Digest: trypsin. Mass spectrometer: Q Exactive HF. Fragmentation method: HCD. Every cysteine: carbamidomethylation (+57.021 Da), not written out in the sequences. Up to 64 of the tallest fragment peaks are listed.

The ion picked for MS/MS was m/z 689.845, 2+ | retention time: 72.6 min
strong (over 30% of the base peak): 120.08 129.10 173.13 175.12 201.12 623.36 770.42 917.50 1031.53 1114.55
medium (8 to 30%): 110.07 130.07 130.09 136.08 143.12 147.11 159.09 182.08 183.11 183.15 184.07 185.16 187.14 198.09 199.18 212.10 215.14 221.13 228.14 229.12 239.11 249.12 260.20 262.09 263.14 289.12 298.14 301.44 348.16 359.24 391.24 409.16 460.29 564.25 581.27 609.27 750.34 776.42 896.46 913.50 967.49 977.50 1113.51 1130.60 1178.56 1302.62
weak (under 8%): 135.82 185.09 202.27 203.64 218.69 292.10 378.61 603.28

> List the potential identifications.
SIM[Oxidation]NFFYTALR, secure, 99%

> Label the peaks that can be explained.
770.42 y6; 173.13 a2; 1031.53 y8; 623.36 y5; 201.12 b2; 917.50 y7; 175.12 y1; 120.08 Imm-F; 460.29 y4; 136.08 Imm-Y; 262.09 internal M[Oxidation]N; 1178.56 y9; 183.11 b2-H2O; 348.16 b3; 359.24 y3; 581.27 y9-NH3(2+); 409.16 internal M[Oxidation]NF; 609.27 b5